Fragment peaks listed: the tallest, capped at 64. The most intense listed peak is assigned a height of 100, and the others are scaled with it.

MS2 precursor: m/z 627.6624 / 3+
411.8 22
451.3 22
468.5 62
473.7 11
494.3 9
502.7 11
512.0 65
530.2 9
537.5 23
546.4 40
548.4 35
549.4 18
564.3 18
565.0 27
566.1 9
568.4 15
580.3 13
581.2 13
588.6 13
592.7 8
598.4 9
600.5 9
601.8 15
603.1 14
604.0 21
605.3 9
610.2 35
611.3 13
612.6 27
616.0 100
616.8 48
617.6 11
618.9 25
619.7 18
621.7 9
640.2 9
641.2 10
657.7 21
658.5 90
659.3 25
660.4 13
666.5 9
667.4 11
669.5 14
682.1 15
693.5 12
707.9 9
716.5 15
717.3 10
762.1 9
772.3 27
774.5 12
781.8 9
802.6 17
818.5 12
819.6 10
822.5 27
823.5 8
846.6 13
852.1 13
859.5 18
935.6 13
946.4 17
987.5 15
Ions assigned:
* 468.5 = b5++
* 512.0 = b6++
* 546.4 = b7-H2O++
* 580.3 = b2+
* 612.6 = b8++
* 658.5 = y5+
* 659.3 = y5+ 13C
* 693.5 = b3+
* 772.3 = y6+
* 822.5 = b4+
* 823.5 = b4+ 13C
* 859.5 = y7+
* 935.6 = b5+
* 946.4 = y8+
Proposed sequence: (+304.21)-FQLEISSNPEEQR
Conf.: 99%
PTMs: a TMTpro tag on the N-terminus
Formula: C75[13C]7H130N20[15N]2O28
Calculated mass: 1879.9600 Da
Explained intensity: 34%
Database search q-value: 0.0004
Protein's organism: Homo sapiens
Residues whose order the peaks leave open: F1-Q2, P9-R13

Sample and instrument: The sample originates from Homo sapiens. The sample: strain: HEK293A; material: cells; extract: streptavidin pulldown of biotinylated proteins; multiplexed conditions: Galphaq(Q209L)-TurboID, Galphaq(wild type)-TurboID, TurboID-CaaX control. Protein digestion was performed with trypsin. Instrument: Orbitrap Fusion; fragmentation: CID. Fragments were measured at unit resolution, so match them within 0.5 m/z.